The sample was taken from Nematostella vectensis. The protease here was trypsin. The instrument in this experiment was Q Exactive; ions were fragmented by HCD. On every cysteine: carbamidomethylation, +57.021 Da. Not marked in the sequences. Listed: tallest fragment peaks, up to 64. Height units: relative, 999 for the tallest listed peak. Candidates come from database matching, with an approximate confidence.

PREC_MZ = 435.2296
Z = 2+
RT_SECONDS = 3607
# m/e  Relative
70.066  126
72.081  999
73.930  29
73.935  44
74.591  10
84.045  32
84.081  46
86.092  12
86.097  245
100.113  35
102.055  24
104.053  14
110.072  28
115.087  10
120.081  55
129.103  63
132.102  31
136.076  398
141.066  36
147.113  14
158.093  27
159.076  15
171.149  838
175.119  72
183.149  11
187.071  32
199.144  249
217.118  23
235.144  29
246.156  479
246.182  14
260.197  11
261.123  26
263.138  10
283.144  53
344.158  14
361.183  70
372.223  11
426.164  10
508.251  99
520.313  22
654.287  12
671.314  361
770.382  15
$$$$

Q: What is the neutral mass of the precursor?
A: Neutral mass: 868.445 Da; formula: (m/z − 1.00728) × 2.

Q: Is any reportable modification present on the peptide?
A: No, there is none to report.

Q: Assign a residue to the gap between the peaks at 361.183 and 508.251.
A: The peaks are 147.068 apart, matching phenylalanine (F) with residue mass 147.068.

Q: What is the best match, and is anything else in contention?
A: VVYFDAR (near certain)

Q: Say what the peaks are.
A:
m/z 175.119: y1
m/z 246.156: y2
m/z 361.183: y3
m/z 508.251: y4
m/z 671.314: y5
m/z 770.382: y6
m/z 199.144: b2
m/z 158.093: y1-NH3
m/z 344.158: y3-NH3
m/z 654.287: y5-NH3
m/z 171.149: a2
m/z 159.076: int. DA-CO
m/z 187.071: int. DA
m/z 235.144: int. VY-CO
m/z 263.138: int. VY
m/z 426.164: int. YFD
m/z 72.081: imm V
m/z 120.081: imm F
m/z 136.076: imm Y

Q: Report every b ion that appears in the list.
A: b2.

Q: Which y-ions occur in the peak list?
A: y1, y2, y3, y4, y5 and y6.